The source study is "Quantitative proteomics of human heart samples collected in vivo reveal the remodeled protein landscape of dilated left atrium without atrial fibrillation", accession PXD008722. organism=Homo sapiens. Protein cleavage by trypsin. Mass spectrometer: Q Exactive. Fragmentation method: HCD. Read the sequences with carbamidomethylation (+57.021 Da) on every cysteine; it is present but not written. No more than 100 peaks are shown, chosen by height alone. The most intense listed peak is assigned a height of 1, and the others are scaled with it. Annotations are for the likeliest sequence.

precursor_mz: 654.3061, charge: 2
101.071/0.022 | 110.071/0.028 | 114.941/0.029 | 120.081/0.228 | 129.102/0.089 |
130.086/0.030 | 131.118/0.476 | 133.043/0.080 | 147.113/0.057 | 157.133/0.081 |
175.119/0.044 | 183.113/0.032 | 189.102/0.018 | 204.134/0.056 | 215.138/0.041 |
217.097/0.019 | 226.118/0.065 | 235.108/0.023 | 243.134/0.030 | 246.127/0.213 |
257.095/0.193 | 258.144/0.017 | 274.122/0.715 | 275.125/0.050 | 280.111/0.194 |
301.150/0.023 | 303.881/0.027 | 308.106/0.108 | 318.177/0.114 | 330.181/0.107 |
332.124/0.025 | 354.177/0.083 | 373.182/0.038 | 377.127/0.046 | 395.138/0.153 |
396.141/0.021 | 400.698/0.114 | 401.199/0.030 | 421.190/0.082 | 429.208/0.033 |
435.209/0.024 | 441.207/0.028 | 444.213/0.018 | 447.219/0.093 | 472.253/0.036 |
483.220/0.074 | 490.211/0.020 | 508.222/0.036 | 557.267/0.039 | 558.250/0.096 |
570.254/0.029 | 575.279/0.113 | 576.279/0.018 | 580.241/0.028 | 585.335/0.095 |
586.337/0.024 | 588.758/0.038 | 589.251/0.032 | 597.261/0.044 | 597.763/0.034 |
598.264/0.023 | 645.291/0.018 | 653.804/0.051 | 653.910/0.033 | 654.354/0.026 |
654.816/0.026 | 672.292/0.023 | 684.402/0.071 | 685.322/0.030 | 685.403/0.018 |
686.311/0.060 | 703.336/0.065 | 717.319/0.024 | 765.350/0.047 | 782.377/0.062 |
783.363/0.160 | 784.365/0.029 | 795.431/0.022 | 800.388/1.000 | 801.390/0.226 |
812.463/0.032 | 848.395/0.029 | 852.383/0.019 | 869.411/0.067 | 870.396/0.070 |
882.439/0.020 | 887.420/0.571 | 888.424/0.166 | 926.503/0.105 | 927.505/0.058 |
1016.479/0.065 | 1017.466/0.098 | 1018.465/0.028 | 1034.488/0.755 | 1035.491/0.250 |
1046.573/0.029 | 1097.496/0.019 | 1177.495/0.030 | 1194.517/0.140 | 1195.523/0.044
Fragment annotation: y7 = 800.388 | y9 = 1034.488 | b2 = 274.122 | y8 = 887.420 | y9 13C = 1035.491 | F immonium = 120.081 | y7 13C = 801.390 | a2 = 246.127 | internal CF-CO = 280.111 | y8 13C = 888.424 | y7-NH3 = 783.363 | internal CFS = 395.138 | y10 = 1194.517 | y3 = 318.177 | y7^2 = 400.698 | y5 = 575.279 | internal CF = 308.106 | y9-NH3 = 1017.466 | y5-NH3 = 558.250 | y4 = 447.219 | y1-H2O = 129.102 | internal PQQ = 354.177 | b3 = 421.190 | C(cam) immonium = 133.043 | internal PQQE = 483.220 | y8-NH3 = 870.396 | y8-H2O = 869.411 | y6 = 703.336 | internal PQ = 226.118 | y9-H2O = 1016.479 | y7-H2O = 782.377 | y6-NH3 = 686.311 | y1 = 147.113 | y2 = 204.134 | b2 13C = 275.125 | internal CFS-H2O = 377.127 | y10 13C = 1195.523 | internal PQQEN = 597.261 | y5-H2O = 557.267 | y10-H2O^2 = 588.758 | b4 = 508.222 | y4-H2O = 429.208 | y10-NH3^2 = 589.251 | y6-H2O = 685.322 | y7^2 13C = 401.199 | y10-NH3 = 1177.495 | y1-NH3 = 130.086 | y7-NH3 13C = 784.365 | internal SPQQ = 441.207 | y9-NH3 13C = 1018.465 | y8-H2O^2 = 435.209 | internal FS = 235.108 | y3-NH3 = 301.150 | internal PQQEN 13C = 598.264 | Q immonium = 101.071 | internal CFS 13C = 396.141 | b4-H2O = 490.211 | internal FS-H2O = 217.097 | y5 13C = 576.279 | y8^2 = 444.213
Peptide: ICFSPQQENGK
Posterior probability: 0.99
Molecular formula: C55H86N16O19S
Monoisotopic mass: 1306.5976 Da
Explained intensity: 78%
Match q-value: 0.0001
Protein match: Atrial natriuretic peptide-converting enzyme (CORIN, Q9Y5Q5)
Position in protein: 255-265
Neutral mass: 1306.598 Da